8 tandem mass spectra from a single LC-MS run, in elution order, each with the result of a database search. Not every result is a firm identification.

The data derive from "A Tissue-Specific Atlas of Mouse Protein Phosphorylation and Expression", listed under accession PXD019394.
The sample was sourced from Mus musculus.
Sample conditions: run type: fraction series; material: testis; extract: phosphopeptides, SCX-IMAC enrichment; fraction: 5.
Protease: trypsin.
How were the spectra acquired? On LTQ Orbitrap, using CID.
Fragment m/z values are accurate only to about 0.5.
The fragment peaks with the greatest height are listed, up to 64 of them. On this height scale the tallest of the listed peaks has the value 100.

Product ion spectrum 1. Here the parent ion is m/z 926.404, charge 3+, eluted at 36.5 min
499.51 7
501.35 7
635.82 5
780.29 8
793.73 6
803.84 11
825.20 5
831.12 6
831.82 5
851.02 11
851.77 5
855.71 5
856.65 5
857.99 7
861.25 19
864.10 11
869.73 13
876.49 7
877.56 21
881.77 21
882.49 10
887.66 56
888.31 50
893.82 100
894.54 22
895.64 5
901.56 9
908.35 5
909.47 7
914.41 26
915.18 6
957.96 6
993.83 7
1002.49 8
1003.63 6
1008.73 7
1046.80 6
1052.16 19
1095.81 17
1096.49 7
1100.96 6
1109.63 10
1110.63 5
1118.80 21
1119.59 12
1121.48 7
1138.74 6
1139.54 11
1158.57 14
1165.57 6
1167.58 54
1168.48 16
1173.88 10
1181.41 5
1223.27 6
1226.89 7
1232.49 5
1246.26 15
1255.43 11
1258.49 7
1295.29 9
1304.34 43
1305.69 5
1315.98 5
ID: VAGSEGSSSTLVDYTS[+79.9663]TSSTGGS[+79.9663]PVRK, 0.15; VAGSEGSSSTLVDYTSTS[+79.9663]STGGS[+79.9663]PVRK, 0.10; VAGSEGSSSTLVDYTSTSS[+79.9663]TGGS[+79.9663]PVRK, 0.10; VAGSEGSSSTLVDYT[+79.9663]STSSTGGS[+79.9663]PVRK, 0.05
Same sequence; the site is what is uncertain.
Explained peaks (best match):
499.51 7 y4
501.35 7 b6
635.82 5 unknown
780.29 8 y7
793.73 6 unknown
803.84 11 unknown
825.20 5 unknown
831.12 6 unknown
831.82 5 unknown
851.02 11 y24^3
851.77 5 y15^2
855.71 5 unknown
856.65 5 unknown
857.99 7 unknown
861.25 19 unknown
864.10 11 unknown
869.73 13 y25^3
876.49 7 unknown
877.56 21 unknown
881.77 21 unknown
882.49 10 unknown
887.66 56 unknown
888.31 50 unknown
893.82 100 p-98^3
894.54 22 unknown
895.64 5 unknown
901.56 9 y16^2
908.35 5 unknown
909.47 7 unknown
914.41 26 unknown
915.18 6 unknown
957.96 6 y17^2
993.83 7 unknown
1002.49 8 unknown
1003.63 6 unknown
1008.73 7 y18^2
1046.80 6 unknown
1052.16 19 y19^2
1095.81 17 y20^2
1096.49 7 unknown
1100.96 6 unknown
1109.63 10 unknown
1110.63 5 unknown
1118.80 21 y22-98^2
1119.59 12 unknown
1121.48 7 unknown
1138.74 6 unknown
1139.54 11 unknown
1158.57 14 y22-18^2
1165.57 6 unknown
1167.58 54 y22^2
1168.48 16 unknown
1173.88 10 unknown
1181.41 5 unknown
1223.27 6 unknown
1226.89 7 unknown
1232.49 5 unknown
1246.26 15 unknown
1255.43 11 unknown
1258.49 7 unknown
1295.29 9 unknown
1304.34 43 y25^2
1305.69 5 unknown
1315.98 5 b26^2

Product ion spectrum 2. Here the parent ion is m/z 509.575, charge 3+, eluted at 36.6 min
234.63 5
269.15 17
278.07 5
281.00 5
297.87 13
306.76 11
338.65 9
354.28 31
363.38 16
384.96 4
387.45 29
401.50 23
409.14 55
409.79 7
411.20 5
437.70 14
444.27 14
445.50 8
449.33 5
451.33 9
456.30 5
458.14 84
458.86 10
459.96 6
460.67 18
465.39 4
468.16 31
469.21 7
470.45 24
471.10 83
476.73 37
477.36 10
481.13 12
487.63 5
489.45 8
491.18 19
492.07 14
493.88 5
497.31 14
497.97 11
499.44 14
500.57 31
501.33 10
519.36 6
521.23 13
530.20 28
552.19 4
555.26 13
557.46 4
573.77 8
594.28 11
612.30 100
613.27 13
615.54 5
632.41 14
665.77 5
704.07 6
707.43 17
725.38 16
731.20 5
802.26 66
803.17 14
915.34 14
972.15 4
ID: RS[+79.9663]TS[+79.9663]PIIGSPPVR, 0.60; RST[+79.9663]S[+79.9663]PIIGSPPVR, 0.30; RS[+79.9663]T[+79.9663]SPIIGSPPVR, 0.05
Same sequence; the site is what is uncertain.
Organism: Mus musculus
Explained peaks (best match):
234.63 5 y4^2
269.15 17 unknown
278.07 5 unknown
281.00 5 unknown
297.87 13 unknown
306.76 11 y6^2
338.65 9 unknown
354.28 31 unknown
363.38 16 y7^2
384.96 4 unknown
387.45 29 unknown
401.50 23 b6^2
409.14 55 b7-98^2
409.79 7 unknown
411.20 5 unknown
437.70 14 b8-98^2
444.27 14 unknown
445.50 8 unknown
449.33 5 unknown
451.33 9 unknown
456.30 5 unknown
458.14 84 b7^2
458.86 10 unknown
459.96 6 unknown
460.67 18 unknown
465.39 4 unknown
468.16 31 y4 or y9^2
469.21 7 unknown
470.45 24 unknown
471.10 83 unknown
476.73 37 p-98^3
477.36 10 unknown
481.13 12 b9-98^2
487.63 5 unknown
489.45 8 unknown
491.18 19 unknown
492.07 14 unknown
493.88 5 unknown
497.31 14 unknown
497.97 11 unknown
499.44 14 unknown
500.57 31 unknown
501.33 10 unknown
519.36 6 unknown
521.23 13 b9-18^2
530.20 28 b9^2 or b10-98^2
552.19 4 unknown
555.26 13 y5
557.46 4 unknown
573.77 8 unknown
594.28 11 unknown
612.30 100 y6
613.27 13 y6 isotope
615.54 5 unknown
632.41 14 unknown
665.77 5 unknown
704.07 6 unknown
707.43 17 unknown
725.38 16 y7
731.20 5 unknown
802.26 66 b6
803.17 14 b6 isotope
915.34 14 b7
972.15 4 unknown

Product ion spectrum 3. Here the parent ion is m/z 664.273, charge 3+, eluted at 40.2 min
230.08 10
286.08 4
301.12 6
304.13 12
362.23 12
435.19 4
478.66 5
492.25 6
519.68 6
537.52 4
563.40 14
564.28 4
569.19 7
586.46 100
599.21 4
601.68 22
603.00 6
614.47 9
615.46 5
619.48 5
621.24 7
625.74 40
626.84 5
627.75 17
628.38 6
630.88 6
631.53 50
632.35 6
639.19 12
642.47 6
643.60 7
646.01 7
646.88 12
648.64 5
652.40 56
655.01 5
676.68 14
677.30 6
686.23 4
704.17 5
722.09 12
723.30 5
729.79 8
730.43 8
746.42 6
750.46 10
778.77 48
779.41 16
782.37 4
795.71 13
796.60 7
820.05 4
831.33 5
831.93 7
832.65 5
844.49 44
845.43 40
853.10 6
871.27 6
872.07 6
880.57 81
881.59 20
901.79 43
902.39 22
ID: STDMGFT[+79.9663]PPSS[+79.9663]PPTRPR, 0.70; STDMGFT[+79.9663]PPS[+79.9663]SPPTRPR, 0.25
Same sequence; the site is what is uncertain.
Organism: Mus musculus
Explained peaks (best match):
230.08 10 unknown
286.08 4 b3-18
301.12 6 unknown
304.13 12 b3
362.23 12 y6^2
435.19 4 b4
478.66 5 unknown
492.25 6 b5
519.68 6 unknown
537.52 4 unknown
563.40 14 y14^3
564.28 4 unknown
569.19 7 unknown
586.46 100 y10^2
599.21 4 unknown
601.68 22 y15^3
603.00 6 unknown
614.47 9 unknown
615.46 5 unknown
619.48 5 unknown
621.24 7 b6-18
625.74 40 b11-18^2
626.84 5 unknown
627.75 17 y11-98^2
628.38 6 unknown
630.88 6 unknown
631.53 50 p-98^3
632.35 6 unknown
639.19 12 b6
642.47 6 unknown
643.60 7 unknown
646.01 7 unknown
646.88 12 unknown
648.64 5 unknown
652.40 56 unknown
655.01 5 unknown
676.68 14 y11^2
677.30 6 unknown
686.23 4 unknown
704.17 5 unknown
722.09 12 unknown
723.30 5 unknown
729.79 8 y13-98^2
730.43 8 unknown
746.42 6 unknown
750.46 10 y12^2
778.77 48 y13^2
779.41 16 unknown
782.37 4 unknown
795.71 13 y14-98^2
796.60 7 unknown
820.05 4 unknown
831.33 5 unknown
831.93 7 unknown
832.65 5 unknown
844.49 44 y14^2
845.43 40 unknown
853.10 6 y15-98^2
871.27 6 unknown
872.07 6 unknown
880.57 81 unknown
881.59 20 unknown
901.79 43 y15^2
902.39 22 unknown

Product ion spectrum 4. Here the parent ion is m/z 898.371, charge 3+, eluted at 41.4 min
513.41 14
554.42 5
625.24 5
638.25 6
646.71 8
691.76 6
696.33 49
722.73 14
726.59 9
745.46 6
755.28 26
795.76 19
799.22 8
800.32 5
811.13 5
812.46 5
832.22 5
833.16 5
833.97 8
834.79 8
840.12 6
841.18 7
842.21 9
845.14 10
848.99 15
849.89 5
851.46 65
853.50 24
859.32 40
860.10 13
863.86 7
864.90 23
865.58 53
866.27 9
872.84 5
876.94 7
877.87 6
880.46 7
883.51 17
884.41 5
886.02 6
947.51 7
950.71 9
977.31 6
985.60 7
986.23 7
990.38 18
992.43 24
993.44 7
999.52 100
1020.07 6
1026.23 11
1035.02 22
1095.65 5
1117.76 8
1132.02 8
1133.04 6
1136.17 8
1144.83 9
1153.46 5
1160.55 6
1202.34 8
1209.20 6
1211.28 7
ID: RSS[+79.9663]TLAPAQPDGTESEWT[+79.9663]DVETR, 0.30; RS[+79.9663]STLAPAQPDGTESEWT[+79.9663]DVETR, 0.30; RSST[+79.9663]LAPAQPDGTESEWT[+79.9663]DVETR, 0.10
Same sequence; the site is what is uncertain.
Explained peaks (best match):
513.41 14 unknown
554.42 5 unknown
625.24 5 b5
638.25 6 unknown
646.71 8 unknown
691.76 6 unknown
696.33 49 b6
722.73 14 unknown
726.59 9 unknown
745.46 6 y12^2
755.28 26 unknown
795.76 19 unknown
799.22 8 unknown
800.32 5 unknown
811.13 5 unknown
812.46 5 unknown
832.22 5 unknown
833.16 5 unknown
833.97 8 unknown
834.79 8 unknown
840.12 6 unknown
841.18 7 unknown
842.21 9 unknown
845.14 10 unknown
848.99 15 unknown
849.89 5 unknown
851.46 65 y14^2
853.50 24 unknown
859.32 40 unknown
860.10 13 unknown
863.86 7 unknown
864.90 23 unknown
865.58 53 p-98^3
866.27 9 unknown
872.84 5 unknown
876.94 7 unknown
877.87 6 unknown
880.46 7 unknown
883.51 17 unknown
884.41 5 unknown
886.02 6 unknown
947.51 7 b17^2
950.71 9 y17-98^2 or y16^2
977.31 6 unknown
985.60 7 unknown
986.23 7 unknown
990.38 18 y17-18^2
992.43 24 b9
993.44 7 b9 isotope
999.52 100 y17^2
1020.07 6 unknown
1026.23 11 unknown
1035.02 22 y18^2
1095.65 5 unknown
1117.76 8 unknown
1132.02 8 unknown
1133.04 6 unknown
1136.17 8 b20-18^2
1144.83 9 b20^2
1153.46 5 unknown
1160.55 6 b21-98^2
1202.34 8 y9
1209.20 6 unknown
1211.28 7 b22-98^2

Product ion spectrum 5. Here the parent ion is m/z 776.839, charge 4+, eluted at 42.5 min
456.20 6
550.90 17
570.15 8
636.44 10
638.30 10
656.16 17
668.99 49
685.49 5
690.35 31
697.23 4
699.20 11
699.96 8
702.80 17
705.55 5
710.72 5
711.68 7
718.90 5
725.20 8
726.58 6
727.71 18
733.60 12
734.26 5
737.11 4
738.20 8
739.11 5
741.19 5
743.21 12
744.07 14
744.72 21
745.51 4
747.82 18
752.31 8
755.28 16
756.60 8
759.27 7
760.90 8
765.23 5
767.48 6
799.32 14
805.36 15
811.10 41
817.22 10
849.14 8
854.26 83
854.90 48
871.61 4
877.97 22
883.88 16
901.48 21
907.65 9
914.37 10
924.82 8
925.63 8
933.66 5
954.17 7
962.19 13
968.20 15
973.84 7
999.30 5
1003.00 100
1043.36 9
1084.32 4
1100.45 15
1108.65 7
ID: ALEAASLSQQTPSLPGS[+79.9663]DS[+79.9663]EEEEEVGRK, 0.70; ALEAASLSQQTPS[+79.9663]LPGSDS[+79.9663]EEEEEVGRK, 0.15; ALEAASLSQQTPS[+79.9663]LPGS[+79.9663]DSEEEEEVGRK, 0.05
Same sequence; the site is what is uncertain.
Organism: Mus musculus
Explained peaks (best match):
456.20 6 b5
550.90 17 unknown
570.15 8 y5-18 or y14^3
636.44 10 unknown
638.30 10 b7-18
656.16 17 b7
668.99 49 y17^3
685.49 5 unknown
690.35 31 b14-18^2
697.23 4 unknown
699.20 11 b14^2 or y6-18
699.96 8 unknown
702.80 17 y18^3
705.55 5 unknown
710.72 5 unknown
711.68 7 unknown
718.90 5 unknown
725.20 8 b8-18
726.58 6 unknown
727.71 18 unknown
733.60 12 unknown
734.26 5 unknown
737.11 4 unknown
738.20 8 unknown
739.11 5 unknown
741.19 5 unknown
743.21 12 b8
744.07 14 unknown
744.72 21 unknown
745.51 4 unknown
747.82 18 b15^2
752.31 8 unknown
755.28 16 unknown
756.60 8 unknown
759.27 7 unknown
760.90 8 unknown
765.23 5 unknown
767.48 6 unknown
799.32 14 unknown
805.36 15 y14-98^2
811.10 41 b17-98^2 or y21-18^3
817.22 10 unknown
849.14 8 unknown
854.26 83 y14^2
854.90 48 unknown
871.61 4 unknown
877.97 22 unknown
883.88 16 y23^3
901.48 21 unknown
907.65 9 unknown
914.37 10 unknown
924.82 8 unknown
925.63 8 unknown
933.66 5 unknown
954.17 7 unknown
962.19 13 unknown
968.20 15 unknown
973.84 7 unknown
999.30 5 b10
1003.00 100 y17^2
1043.36 9 unknown
1084.32 4 unknown
1100.45 15 b11
1108.65 7 unknown

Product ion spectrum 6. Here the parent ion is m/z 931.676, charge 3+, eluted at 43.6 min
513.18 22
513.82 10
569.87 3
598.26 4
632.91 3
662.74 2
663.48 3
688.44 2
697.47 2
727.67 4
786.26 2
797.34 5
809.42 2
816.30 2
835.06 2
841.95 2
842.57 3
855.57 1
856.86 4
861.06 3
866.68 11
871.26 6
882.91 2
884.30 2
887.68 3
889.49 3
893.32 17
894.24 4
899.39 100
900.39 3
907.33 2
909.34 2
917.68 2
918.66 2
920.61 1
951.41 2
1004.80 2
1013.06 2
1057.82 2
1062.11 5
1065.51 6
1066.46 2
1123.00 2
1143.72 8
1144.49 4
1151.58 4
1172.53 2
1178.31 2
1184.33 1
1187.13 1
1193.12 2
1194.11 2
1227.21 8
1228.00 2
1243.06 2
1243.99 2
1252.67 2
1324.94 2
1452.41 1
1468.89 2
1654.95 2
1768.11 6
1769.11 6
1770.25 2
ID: [-17.0265]-QAS[+79.9663]ASYDS[+79.9663]EEEEEGLPMSYDEKR, 0.50; [-17.0265]-QASAS[+79.9663]YDS[+79.9663]EEEEEGLPMSYDEKR, 0.45
Same sequence; the site is what is uncertain.
Organism: Mus musculus
Explained peaks (best match):
513.18 22 y8^2
513.82 10 unknown
569.87 3 y9^2
598.26 4 y10^2
632.91 3 unknown
662.74 2 y11^2
663.48 3 unknown
688.44 2 unknown
697.47 2 unknown
727.67 4 y12^2
786.26 2 unknown
797.34 5 y6
809.42 2 unknown
816.30 2 unknown
835.06 2 unknown
841.95 2 unknown
842.57 3 unknown
855.57 1 unknown
856.86 4 unknown
861.06 3 unknown
866.68 11 unknown
871.26 6 y21^3
882.91 2 unknown
884.30 2 unknown
887.68 3 unknown
889.49 3 unknown
893.32 17 unknown
894.24 4 unknown
899.39 100 p-98^3
900.39 3 unknown
907.33 2 unknown
909.34 2 unknown
917.68 2 unknown
918.66 2 unknown
920.61 1 unknown
951.41 2 unknown
1004.80 2 unknown
1013.06 2 unknown
1057.82 2 unknown
1062.11 5 y17^2
1065.51 6 unknown
1066.46 2 unknown
1123.00 2 unknown
1143.72 8 y18^2
1144.49 4 unknown
1151.58 4 unknown
1172.53 2 unknown
1178.31 2 unknown
1184.33 1 unknown
1187.13 1 unknown
1193.12 2 unknown
1194.11 2 unknown
1227.21 8 unknown
1228.00 2 unknown
1243.06 2 unknown
1243.99 2 unknown
1252.67 2 unknown
1324.94 2 unknown
1452.41 1 unknown
1468.89 2 unknown
1654.95 2 unknown
1768.11 6 unknown
1769.11 6 unknown
1770.25 2 unknown

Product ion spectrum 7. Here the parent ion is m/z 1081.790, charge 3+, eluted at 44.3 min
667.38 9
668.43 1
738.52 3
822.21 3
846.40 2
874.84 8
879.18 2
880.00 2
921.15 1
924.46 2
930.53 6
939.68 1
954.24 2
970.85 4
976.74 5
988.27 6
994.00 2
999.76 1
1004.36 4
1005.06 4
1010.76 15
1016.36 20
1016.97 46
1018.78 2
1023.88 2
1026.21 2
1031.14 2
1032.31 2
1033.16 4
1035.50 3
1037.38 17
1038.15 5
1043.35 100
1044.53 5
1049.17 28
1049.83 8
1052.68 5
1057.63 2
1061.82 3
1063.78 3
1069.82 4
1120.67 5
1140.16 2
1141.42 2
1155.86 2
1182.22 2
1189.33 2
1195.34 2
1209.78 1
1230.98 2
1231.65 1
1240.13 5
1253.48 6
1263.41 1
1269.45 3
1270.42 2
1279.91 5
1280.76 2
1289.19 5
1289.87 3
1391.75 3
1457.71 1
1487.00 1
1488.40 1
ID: [+42.0106]-AS[+79.9663]SSS[+79.9663]PERGLEALRDTDESEGEAPGPSGPR, 0.25; [+42.0106]-ASS[+79.9663]SS[+79.9663]PERGLEALRDTDESEGEAPGPSGPR, 0.25; [+42.0106]-ASSS[+79.9663]S[+79.9663]PERGLEALRDTDESEGEAPGPSGPR, 0.25; [+42.0106]-ASS[+79.9663]S[+79.9663]SPERGLEALRDTDESEGEAPGPSGPR, 0.05
Same sequence; the site is what is uncertain.
Organism: Mus musculus
Explained peaks (best match):
667.38 9 y7
668.43 1 y7 isotope
738.52 3 y8
822.21 3 unknown
846.40 2 unknown
874.84 8 unknown
879.18 2 y17^2
880.00 2 b15^2
921.15 1 unknown
924.46 2 unknown
930.53 6 unknown
939.68 1 unknown
954.24 2 unknown
970.85 4 y19^2
976.74 5 unknown
988.27 6 unknown
994.00 2 unknown
999.76 1 unknown
1004.36 4 b8
1005.06 4 unknown
1010.76 15 unknown
1016.36 20 unknown
1016.97 46 unknown
1018.78 2 unknown
1023.88 2 unknown
1026.21 2 unknown
1031.14 2 unknown
1032.31 2 unknown
1033.16 4 unknown
1035.50 3 unknown
1037.38 17 unknown
1038.15 5 unknown
1043.35 100 b9-18 or b18-18^2
1044.53 5 unknown
1049.17 28 p-98^3
1049.83 8 unknown
1052.68 5 b18^2
1057.63 2 unknown
1061.82 3 unknown
1063.78 3 unknown
1069.82 4 unknown
1120.67 5 y22^2
1140.16 2 unknown
1141.42 2 unknown
1155.86 2 unknown
1182.22 2 unknown
1189.33 2 unknown
1195.34 2 unknown
1209.78 1 unknown
1230.98 2 unknown
1231.65 1 unknown
1240.13 5 b23-98^2
1253.48 6 b22^2
1263.41 1 unknown
1269.45 3 y13
1270.42 2 y13 isotope
1279.91 5 unknown
1280.76 2 unknown
1289.19 5 unknown
1289.87 3 unknown
1391.75 3 unknown
1457.71 1 unknown
1487.00 1 unknown
1488.40 1 unknown

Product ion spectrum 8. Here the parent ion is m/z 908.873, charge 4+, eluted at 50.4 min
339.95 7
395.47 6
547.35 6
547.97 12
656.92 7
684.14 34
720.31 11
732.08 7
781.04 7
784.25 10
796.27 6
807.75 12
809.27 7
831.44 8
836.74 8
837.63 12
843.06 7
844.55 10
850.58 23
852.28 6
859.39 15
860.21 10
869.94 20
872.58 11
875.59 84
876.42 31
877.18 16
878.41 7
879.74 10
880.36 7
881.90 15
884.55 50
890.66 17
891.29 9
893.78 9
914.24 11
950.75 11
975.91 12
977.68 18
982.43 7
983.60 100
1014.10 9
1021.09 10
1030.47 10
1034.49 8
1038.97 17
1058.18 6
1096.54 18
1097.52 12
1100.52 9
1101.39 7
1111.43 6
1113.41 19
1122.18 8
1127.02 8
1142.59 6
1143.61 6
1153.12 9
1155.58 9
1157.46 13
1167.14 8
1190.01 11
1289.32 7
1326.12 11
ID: no reliable match